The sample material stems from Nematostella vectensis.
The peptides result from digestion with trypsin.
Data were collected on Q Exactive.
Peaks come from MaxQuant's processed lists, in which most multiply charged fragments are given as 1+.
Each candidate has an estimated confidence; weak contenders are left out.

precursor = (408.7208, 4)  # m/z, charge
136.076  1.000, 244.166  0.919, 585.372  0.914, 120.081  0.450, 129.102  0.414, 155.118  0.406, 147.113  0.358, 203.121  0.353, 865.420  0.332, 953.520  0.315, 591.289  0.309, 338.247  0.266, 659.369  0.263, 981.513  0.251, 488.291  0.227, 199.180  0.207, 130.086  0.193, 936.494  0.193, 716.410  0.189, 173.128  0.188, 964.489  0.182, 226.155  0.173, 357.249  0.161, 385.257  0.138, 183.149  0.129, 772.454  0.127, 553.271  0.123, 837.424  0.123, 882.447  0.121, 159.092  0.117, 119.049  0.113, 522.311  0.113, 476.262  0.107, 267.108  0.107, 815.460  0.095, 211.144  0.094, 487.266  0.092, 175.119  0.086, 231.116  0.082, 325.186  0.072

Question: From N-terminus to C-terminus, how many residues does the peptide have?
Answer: It contains 13 residues.

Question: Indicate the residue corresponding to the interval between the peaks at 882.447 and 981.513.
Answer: Measured gap 99.066 versus residue mass 99.068: a match to valine (V).

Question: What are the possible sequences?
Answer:
- HEKYPLNVYMLPK | very strong

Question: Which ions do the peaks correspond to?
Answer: 136.076 imm(Y); 244.166 y2; 129.102 y1-H2O; 147.113 y1; 865.420 b7-NH3; 953.520 a8; 981.513 b8; 488.291 y4; 130.086 y1-NH3; 964.489 b8-NH3; 226.155 y2-H2O; 357.249 y3; 882.447 b7; 267.108 b2; 325.186 internal PLN